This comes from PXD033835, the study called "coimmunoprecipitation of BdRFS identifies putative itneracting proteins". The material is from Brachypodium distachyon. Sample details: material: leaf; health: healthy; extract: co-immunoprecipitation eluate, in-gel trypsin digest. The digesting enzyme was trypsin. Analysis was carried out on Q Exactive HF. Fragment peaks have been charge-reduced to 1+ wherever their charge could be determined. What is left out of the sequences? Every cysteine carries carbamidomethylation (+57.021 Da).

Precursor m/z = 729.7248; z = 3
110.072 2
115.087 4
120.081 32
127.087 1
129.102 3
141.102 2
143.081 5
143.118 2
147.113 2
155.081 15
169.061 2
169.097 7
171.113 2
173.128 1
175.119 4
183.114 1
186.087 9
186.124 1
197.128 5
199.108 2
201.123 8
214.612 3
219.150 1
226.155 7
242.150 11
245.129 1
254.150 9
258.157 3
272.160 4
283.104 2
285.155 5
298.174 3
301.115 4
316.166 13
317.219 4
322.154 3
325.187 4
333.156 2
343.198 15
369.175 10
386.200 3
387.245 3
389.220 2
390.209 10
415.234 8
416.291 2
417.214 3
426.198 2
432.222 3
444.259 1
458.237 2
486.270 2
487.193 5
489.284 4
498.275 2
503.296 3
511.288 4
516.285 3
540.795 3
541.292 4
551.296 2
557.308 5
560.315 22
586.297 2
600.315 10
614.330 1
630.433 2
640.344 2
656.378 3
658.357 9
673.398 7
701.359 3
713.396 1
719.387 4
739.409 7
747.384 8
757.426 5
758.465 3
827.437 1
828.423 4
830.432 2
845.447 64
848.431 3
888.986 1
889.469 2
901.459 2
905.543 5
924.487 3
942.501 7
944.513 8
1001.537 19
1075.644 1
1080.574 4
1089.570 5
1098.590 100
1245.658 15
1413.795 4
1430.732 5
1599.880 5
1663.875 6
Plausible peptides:
1. AAVTPAFVGQFPGVN[+0.9840]GLGISGAR (98%)
PTMs: deamidation on N15
Formula: C99H155N27O29
Theoretical neutral mass: 2186.1484 Da
Mass error: +1.9 ppm
Intensity explained: 80%
Fragment matches: a2 (115.087) | imm. F (120.081) | int(PG-CO) (127.087) | int(PA-CO) (141.102) | b2 (143.081) | int(AV-CO) (143.118) | int(PG) (155.081) | int(PA) (169.097) | int(AV) (171.113) | int(VT-CO) (173.128) | y1 (175.119) | int(VT-H2O) (183.114) | int(GQ) (186.087) | int(TP) (199.108) | int(VT) (201.123) | b3 (242.150) | int(FP) (245.129) | int(PGV) (254.150) | int(AVT) (272.160) | int(VGQ) (285.155) | int(VTP) (298.174) | int(PAF) (316.166) | b4-H2O (325.187) | int(GQF) (333.156) | b4 (343.198) | int(PGVN[+0.9840]) (369.175) | y4 (390.209) | int(PAFV) (415.234) | int(TPAF) (417.214) | int(PGVN[+0.9840]G) (426.198) | int(FVGQ) (432.222) | y5-NH3 (486.270) | y5 (503.296) | b6 (511.288) | y12-H2O++ (540.795) | y12-H2O++ isotope (541.292) | y6 (560.315) | int(PAFVGQ) (600.315) | y13-H2O++ (614.330) | b7-H2O (640.344) | y7-NH3 (656.378) | b7 (658.357) | y7 (673.398) | y8-NH3 (713.396) | b8-H2O (739.409) | b8 (757.426) | y9-H2O (827.437) | y9-NH3 (828.423) | y17-NH3++ (830.432) | y9 (845.447) | b10-H2O (924.487) | b10 (942.501) | y10 (944.513) | y11 (1001.537) | y12-H2O (1080.574) | b11 (1089.570) | y12 (1098.590) | y13 (1245.658) | y15 (1430.732)